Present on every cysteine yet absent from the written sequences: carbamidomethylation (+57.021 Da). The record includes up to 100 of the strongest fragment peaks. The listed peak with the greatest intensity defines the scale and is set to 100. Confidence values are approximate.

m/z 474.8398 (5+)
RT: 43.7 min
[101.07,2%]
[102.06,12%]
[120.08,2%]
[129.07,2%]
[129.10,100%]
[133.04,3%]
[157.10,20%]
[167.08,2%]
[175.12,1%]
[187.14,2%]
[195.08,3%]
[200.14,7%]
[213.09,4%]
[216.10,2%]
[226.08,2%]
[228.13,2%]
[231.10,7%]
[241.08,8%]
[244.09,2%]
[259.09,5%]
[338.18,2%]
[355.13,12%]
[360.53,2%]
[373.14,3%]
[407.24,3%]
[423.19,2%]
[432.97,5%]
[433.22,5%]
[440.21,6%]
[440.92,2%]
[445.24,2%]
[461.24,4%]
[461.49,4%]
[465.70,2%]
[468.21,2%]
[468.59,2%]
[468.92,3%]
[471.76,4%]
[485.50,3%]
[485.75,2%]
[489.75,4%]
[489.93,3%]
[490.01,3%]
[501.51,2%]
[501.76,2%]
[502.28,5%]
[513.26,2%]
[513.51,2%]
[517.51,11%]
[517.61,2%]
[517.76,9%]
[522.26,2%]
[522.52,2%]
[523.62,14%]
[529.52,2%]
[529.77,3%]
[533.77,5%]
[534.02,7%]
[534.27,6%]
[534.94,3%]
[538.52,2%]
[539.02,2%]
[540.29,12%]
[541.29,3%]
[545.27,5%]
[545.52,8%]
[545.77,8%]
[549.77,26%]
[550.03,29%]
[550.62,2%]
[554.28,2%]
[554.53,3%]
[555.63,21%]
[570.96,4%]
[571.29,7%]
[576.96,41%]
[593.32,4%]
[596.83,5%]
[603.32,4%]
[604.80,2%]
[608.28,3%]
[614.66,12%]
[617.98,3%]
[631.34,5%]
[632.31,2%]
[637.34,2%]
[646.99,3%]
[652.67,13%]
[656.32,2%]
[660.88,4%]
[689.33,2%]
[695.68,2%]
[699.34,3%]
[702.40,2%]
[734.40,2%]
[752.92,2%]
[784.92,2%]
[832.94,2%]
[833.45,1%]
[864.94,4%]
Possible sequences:
  GVEENICTM(ox)KLHENIARPSR (99%)
Modifications: oxidation on M9
Molecular formula: C97H164N32O33S2
Calculated monoisotopic mass: 2369.1580 Da
Matched intensity: 52%
Backbone bonds with an ion: 13 of 19
What each peak is:
129.10	a2
576.96	y14+++
157.10	b2
523.62	y13+++
652.67	y16+++
102.06	imm E
540.29	y9++
355.13	int EEN-H2O
614.66	y15+++
241.08	int EE-H2O
200.14	int NI-CO
231.10	int EE-CO
596.83	y10++
259.09	int EE
471.76	y8++
864.94	y14++
660.88	y11++
133.04	imm C(cam)
407.24	y7++
373.14	int EEN
832.94	y14-CH4SO++
784.92	y13++
695.68	y17+++
702.40	y12-CH4SO++
734.40	y12++
440.92	y11+++
216.10	int EN-CO
244.09	int EN
752.92	y13-CH4SO++
360.53	y9+++
226.08	int EN-H2O
228.13	int NI
175.12	y1

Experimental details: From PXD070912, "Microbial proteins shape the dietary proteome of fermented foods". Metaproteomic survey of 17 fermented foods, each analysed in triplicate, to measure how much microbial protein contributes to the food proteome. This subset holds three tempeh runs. Experimental condition: material: tempeh; extract: SDS lysate, S-Trap tryptic peptides. Digestion protease: trypsin. The instrument was Orbitrap Exploris 480, and the fragmentation method was HCD.